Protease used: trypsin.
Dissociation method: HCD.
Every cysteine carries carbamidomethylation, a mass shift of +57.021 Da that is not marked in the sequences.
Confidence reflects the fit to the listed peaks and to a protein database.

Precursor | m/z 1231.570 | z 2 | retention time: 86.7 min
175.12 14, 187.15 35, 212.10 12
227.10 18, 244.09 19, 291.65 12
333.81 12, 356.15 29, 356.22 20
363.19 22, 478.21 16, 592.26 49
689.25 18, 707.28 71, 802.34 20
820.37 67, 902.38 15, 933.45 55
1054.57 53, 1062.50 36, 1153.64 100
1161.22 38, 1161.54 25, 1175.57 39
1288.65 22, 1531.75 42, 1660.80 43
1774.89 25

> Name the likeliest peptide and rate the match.
MAENENLENEILEILDNDSEK - almost certain

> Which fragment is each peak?
707.28 is y6; 820.37 is y7; 933.45 is y8; 592.26 is y5; 1660.80 is y14; 1531.75 is y13; 1175.57 is y10; 1062.50 is y9; 363.19 is y3; 1288.65 is y11; 802.34 is b7; 356.22 is int EIL; 244.09 is int EN; 689.25 is b6; 478.21 is y4

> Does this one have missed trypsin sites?
Zero missed sites.

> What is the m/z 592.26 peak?
It is y5 at m/z 592.26: the last 5 residues (NDSEK), charge 1+.

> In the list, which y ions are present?
y3, y4, y5, y6, y7, y8, y9, y10, y11, y13 and y14.

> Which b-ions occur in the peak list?
b6 and b7.